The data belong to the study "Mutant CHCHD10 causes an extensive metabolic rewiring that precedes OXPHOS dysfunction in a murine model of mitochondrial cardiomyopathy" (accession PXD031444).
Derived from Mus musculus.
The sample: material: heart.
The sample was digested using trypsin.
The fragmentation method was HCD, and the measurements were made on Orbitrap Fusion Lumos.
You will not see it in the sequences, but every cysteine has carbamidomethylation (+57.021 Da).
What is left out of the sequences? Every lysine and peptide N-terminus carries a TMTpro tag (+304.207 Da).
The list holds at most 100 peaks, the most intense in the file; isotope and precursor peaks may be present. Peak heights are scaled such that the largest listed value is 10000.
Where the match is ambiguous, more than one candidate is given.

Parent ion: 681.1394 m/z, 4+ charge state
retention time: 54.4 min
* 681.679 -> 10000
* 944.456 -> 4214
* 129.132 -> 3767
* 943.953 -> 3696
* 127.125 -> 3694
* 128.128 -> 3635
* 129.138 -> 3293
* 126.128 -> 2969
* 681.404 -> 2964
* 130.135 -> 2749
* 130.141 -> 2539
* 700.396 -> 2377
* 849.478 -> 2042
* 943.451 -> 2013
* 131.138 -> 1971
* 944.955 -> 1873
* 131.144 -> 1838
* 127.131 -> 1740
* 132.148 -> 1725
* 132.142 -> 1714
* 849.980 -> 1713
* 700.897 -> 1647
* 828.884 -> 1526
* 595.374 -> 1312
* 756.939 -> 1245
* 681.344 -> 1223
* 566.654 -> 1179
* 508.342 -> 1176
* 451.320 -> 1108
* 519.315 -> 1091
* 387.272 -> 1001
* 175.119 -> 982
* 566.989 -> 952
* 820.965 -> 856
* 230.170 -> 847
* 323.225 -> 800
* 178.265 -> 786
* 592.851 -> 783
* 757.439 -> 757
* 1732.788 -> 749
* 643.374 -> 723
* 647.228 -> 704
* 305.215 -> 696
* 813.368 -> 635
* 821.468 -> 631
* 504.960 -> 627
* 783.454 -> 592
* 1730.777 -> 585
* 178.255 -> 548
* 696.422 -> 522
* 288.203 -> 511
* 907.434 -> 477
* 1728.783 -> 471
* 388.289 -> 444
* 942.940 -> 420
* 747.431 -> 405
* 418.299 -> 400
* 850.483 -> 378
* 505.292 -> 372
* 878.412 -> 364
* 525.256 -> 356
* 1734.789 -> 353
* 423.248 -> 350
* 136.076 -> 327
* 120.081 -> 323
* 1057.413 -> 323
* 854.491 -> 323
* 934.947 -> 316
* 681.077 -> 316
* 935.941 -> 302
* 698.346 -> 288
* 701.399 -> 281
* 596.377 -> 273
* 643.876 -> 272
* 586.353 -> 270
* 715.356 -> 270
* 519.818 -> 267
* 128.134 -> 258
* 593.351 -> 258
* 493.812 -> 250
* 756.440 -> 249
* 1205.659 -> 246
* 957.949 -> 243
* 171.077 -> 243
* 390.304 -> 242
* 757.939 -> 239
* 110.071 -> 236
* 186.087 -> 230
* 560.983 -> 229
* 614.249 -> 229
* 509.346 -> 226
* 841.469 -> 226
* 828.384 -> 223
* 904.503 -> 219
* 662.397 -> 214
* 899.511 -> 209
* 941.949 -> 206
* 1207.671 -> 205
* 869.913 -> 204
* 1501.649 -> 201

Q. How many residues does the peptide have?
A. Its length is 18 residues.

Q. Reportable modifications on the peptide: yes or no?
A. Modifications to report: none.

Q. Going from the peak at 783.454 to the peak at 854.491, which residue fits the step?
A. Peak-to-peak difference 71.037; matches alanine (A), residue mass 71.037.

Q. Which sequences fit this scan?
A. NKGEFTNLQGVAASTSGK, 0.99

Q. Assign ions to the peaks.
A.
120.081 Imm-F
126.128 tag reporter
127.125 tag reporter
127.131 tag reporter
128.128 tag reporter
128.134 tag reporter
129.132 tag reporter
129.138 tag reporter
130.135 tag reporter
130.141 tag reporter
131.138 tag reporter
131.144 tag reporter
132.142 tag reporter
132.148 tag reporter
305.215 whole tag
451.320 y1
508.342 y2
509.346 y2 iso1
519.315 b4++
519.818 b4++ iso1
592.851 b5++
593.351 b5++ iso1
595.374 y3
596.377 y3 iso1
643.374 b6++
643.876 b6++ iso1
696.422 y4
700.396 b7++
700.897 b7++ iso1
701.399 b7++ iso2
756.939 b8++
757.439 b8++ iso1
757.939 b8++ iso2
783.454 y5
820.965 b9++
821.468 b9++ iso1
849.478 b10++
849.980 b10++ iso1
850.483 b10++ iso2
854.491 y6

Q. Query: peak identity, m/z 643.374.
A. Identity of m/z 643.374: b6++ - the first 6 residues (NKGEFT), charge 2+.

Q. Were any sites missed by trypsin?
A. Missed sites: 1, after K2.